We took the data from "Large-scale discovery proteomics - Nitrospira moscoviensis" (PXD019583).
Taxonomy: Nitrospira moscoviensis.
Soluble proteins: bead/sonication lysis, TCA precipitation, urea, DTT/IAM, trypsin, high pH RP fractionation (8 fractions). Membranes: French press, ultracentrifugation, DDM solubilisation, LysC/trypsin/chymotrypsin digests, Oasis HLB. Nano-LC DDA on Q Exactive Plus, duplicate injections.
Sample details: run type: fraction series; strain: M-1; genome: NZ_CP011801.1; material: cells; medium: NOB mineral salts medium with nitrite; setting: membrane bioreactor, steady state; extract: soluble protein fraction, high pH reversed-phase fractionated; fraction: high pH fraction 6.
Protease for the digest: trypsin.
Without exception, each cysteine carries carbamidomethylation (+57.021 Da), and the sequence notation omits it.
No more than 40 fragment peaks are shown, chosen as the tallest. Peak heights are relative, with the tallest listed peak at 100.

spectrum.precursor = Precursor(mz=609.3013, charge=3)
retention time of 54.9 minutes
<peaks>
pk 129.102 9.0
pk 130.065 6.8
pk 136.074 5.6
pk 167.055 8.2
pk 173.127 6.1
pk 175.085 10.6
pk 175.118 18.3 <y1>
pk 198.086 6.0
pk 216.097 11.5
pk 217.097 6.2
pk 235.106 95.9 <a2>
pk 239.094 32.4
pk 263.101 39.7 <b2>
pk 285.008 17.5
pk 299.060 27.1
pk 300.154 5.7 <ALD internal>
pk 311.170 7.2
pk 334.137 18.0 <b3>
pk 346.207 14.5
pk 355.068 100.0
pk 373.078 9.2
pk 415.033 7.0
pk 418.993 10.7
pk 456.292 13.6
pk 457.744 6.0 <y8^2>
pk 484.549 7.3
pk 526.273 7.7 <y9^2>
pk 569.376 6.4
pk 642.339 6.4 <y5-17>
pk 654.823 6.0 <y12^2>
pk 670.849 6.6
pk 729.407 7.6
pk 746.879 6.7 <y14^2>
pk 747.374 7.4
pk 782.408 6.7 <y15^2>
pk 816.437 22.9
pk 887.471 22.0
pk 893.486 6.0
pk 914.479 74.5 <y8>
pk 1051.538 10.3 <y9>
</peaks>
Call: DFAALDAAHPTGHVTFR
Posterior probability: 90%
Alternative assignments: none in contention
Mods: none | Molecular formula: C82H120N24O24 | Backbone bonds with an ion: 6 of 16 | Species: Nitrospira moscoviensis | Stretches of unproven order: D1-F2, A4-L5, D6-A8, P10-F16